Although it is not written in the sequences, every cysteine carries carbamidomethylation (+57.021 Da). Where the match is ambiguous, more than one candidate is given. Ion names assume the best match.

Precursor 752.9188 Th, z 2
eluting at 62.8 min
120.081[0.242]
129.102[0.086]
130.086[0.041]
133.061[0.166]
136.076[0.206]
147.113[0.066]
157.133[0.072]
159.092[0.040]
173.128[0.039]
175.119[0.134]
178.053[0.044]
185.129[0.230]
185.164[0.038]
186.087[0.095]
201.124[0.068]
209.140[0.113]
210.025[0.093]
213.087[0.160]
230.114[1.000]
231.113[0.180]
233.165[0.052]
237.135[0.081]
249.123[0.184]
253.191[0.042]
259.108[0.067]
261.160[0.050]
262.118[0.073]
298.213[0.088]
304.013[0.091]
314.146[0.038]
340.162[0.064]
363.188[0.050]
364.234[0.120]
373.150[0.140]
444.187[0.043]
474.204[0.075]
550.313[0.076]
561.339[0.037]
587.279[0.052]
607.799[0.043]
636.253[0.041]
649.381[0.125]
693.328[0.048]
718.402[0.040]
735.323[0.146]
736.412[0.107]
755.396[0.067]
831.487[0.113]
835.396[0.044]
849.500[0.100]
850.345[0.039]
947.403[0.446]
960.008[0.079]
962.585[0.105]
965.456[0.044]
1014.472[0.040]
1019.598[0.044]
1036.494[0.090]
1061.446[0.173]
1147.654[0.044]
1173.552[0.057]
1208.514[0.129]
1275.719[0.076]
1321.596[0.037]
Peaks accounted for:
y1 133.061
y2 230.114
b3 364.234
b4 550.313
b5 649.381
b6 736.412
b7 849.500
b8 962.585
b9 1019.598
b10 1147.654
b11 1275.719
y2-NH3 213.087
y3-H2O 340.162
b6-H2O 718.402
b7-H2O 831.487
internal-GQQ 314.146
imm. W 159.092
Possible identities:
1. LLHWVSLLGQQPN | high, 99%
PTMs: none
Chemical formula: C70H109N19O18
Error: +2.2 ppm
Intensity explained: 35%
Bonds covered: 10 of 12
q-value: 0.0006
Source protein: NACHT, LRR and PYD domains-containing protein 5 (NLRP5, P59047)
Residues: 665-677
Protein's organism: Homo sapiens
Observed mass: 1503.823 Da
Cleavage: one end was not made by the enzyme
Residues whose order the peaks leave open: L1-H3

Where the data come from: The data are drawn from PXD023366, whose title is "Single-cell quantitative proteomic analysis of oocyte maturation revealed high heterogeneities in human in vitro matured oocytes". Sample origin: Homo sapiens. Conditions of this sample: material: oocyte (single cell); time: metaphase II; treatment: in vitro maturation. The proteins were cleaved with trypsin. Instrument used: Q Exactive HF. Fragmentation used: HCD.